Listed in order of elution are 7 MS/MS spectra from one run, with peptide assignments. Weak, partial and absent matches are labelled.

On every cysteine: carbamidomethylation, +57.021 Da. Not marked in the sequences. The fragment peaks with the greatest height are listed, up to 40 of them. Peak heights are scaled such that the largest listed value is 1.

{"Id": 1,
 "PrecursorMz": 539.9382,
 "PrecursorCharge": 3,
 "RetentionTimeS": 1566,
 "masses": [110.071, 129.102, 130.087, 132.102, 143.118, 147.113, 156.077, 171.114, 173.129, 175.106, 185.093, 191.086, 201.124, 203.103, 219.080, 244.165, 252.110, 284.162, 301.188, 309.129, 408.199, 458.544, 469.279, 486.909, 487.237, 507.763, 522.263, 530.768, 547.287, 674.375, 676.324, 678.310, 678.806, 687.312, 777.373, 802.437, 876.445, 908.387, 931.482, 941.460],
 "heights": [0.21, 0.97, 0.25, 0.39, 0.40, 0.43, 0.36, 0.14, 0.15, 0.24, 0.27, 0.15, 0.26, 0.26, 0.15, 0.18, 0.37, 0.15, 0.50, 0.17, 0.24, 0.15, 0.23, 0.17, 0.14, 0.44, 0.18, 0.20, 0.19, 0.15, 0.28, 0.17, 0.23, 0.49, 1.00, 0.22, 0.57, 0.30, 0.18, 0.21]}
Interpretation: EGNPTEITVERDEK at M+1 (0.65); else other (0.35)
Assignments:
- y1-H2O, 129.102
- y1-NH3, 130.087
- y1, 147.113
- y4, 547.287
- y5, 676.324
- y7, 876.445
- b9, 941.460

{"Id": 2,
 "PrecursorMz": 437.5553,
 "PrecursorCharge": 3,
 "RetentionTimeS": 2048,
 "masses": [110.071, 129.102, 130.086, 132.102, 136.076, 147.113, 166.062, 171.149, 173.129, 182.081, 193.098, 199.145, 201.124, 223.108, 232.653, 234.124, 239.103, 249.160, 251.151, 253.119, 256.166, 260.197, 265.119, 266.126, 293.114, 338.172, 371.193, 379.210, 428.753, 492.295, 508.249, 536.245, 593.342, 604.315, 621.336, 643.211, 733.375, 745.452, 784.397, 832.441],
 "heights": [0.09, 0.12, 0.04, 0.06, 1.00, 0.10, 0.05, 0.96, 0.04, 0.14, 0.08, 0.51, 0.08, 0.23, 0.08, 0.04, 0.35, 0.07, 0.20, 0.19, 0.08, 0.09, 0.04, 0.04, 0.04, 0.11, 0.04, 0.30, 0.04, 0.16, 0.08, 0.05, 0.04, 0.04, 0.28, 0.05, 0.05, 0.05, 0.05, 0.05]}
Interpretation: SYEVVDKDDIK (0.75); else other (0.25)
Assignments:
- y1-H2O, 129.102
- y1-NH3, 130.086
- immonium Y, 136.076
- y1, 147.113
- a2, 223.108
- y2, 260.197
- y6, 733.375
- y7, 832.441

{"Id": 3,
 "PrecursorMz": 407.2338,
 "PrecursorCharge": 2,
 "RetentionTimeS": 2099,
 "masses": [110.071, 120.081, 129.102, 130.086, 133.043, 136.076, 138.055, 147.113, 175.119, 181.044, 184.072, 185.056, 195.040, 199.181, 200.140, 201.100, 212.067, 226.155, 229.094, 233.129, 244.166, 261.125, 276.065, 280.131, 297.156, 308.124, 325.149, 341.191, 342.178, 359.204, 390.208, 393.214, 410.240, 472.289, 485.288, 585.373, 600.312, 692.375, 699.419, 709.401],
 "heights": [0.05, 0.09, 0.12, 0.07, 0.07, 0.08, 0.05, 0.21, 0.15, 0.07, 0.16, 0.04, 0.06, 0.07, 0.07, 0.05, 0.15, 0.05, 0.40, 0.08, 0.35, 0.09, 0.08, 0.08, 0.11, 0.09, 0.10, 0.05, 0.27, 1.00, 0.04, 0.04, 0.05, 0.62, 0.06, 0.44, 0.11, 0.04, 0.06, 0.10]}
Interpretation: NNLLPSR (0.99)
Assignments:
- y1, 175.119
- a2, 201.100
- b2-NH3, 212.067
- b2, 229.094
- b3-NH3, 325.149
- y3-H2O, 341.191
- b3, 342.178
- y3, 359.204
- y4, 472.289
- y5, 585.373
- y6, 699.419

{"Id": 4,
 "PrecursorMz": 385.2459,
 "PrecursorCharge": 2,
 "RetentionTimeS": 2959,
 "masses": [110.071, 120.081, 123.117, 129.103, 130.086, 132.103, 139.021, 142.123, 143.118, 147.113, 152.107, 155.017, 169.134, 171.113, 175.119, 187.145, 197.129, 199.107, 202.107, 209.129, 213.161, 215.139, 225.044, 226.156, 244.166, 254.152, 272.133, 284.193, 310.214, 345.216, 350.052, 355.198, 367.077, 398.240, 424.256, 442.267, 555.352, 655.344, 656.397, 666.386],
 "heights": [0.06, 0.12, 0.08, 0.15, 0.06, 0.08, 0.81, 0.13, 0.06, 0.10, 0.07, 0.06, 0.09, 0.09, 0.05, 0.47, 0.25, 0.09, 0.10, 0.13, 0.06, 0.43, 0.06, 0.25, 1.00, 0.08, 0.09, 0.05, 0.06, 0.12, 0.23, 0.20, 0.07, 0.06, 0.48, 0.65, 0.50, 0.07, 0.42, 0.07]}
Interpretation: LTIPTPK (0.99)
Assignments:
- y1-H2O, 129.103
- y1-NH3, 130.086
- y1, 147.113
- internal PT-CO, 171.113
- a2, 187.145
- b2-H2O, 197.129
- internal PT, 199.107
- b2, 215.139
- y2-H2O, 226.156
- y2, 244.166
- b3-H2O, 310.214
- y3, 345.216
- y4-H2O, 424.256
- y4, 442.267
- y5, 555.352
- y6, 656.397

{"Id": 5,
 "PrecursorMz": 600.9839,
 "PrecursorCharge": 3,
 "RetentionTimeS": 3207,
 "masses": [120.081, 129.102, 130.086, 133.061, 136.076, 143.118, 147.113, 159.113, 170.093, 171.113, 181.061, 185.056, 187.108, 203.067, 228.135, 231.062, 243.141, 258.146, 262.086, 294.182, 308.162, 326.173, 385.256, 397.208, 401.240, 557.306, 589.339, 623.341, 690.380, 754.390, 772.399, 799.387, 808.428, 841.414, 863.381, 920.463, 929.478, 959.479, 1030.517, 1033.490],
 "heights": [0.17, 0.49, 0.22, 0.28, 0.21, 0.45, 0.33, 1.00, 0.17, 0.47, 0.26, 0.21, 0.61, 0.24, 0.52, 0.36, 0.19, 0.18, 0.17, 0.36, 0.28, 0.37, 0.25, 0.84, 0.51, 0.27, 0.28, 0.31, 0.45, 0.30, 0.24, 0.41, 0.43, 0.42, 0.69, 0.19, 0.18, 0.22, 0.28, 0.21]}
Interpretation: SVAPEKDVDGLTSINAGK (0.90)
Assignments:
- y1-H2O, 129.102
- y1-NH3, 130.086
- y1, 147.113
- a2, 159.113
- b2, 187.108
- y5-NH3^2+, 243.141
- b3, 258.146
- internal VAPE, 397.208
- y7, 690.380
- y15^2+, 772.399
- b8-H2O, 808.428

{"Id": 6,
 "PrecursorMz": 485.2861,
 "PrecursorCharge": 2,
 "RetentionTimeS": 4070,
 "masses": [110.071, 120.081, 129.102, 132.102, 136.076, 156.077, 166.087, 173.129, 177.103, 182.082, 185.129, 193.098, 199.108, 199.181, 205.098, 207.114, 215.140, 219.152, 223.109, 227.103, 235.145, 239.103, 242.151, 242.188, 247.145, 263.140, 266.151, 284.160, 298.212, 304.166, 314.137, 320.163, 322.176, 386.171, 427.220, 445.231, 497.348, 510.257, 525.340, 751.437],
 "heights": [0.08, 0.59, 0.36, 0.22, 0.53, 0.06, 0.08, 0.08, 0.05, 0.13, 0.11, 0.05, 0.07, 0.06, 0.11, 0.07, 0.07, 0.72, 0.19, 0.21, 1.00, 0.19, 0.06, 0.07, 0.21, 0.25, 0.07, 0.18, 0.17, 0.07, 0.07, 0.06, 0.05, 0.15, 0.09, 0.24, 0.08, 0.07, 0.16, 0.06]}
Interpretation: KIPSVPESL (0.80); else other (0.20)
Assignments:
- y1, 132.102
- b2, 242.188
- y4-H2O, 427.220
- y4, 445.231
- a5, 497.348
- b5, 525.340
- b7, 751.437

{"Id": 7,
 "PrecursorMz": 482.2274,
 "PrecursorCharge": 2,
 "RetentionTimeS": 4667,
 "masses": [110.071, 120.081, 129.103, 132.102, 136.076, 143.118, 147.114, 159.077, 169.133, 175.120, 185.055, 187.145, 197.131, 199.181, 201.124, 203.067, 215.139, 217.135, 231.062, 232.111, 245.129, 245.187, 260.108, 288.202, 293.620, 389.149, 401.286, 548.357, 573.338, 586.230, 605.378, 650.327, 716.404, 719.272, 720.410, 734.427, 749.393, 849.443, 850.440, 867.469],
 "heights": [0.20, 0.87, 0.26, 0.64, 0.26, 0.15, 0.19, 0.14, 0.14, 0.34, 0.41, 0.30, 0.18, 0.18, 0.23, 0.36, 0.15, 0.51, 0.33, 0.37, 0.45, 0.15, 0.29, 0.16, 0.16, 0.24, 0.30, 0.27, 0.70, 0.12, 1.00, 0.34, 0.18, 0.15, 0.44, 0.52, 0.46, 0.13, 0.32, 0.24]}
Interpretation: CVENTDLI (0.95)
Assignments:
- y1, 132.102
- a2, 232.111
- y2, 245.187
- b2, 260.108
- b3, 389.149
- b5-H2O, 586.230
- b6, 719.272

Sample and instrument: Derived from Danio rerio. Experimental condition: material: gut; genotype: wild type. Protein cleavage by trypsin. The instrument in this experiment was Orbitrap Exploris 480; ions were fragmented by HCD.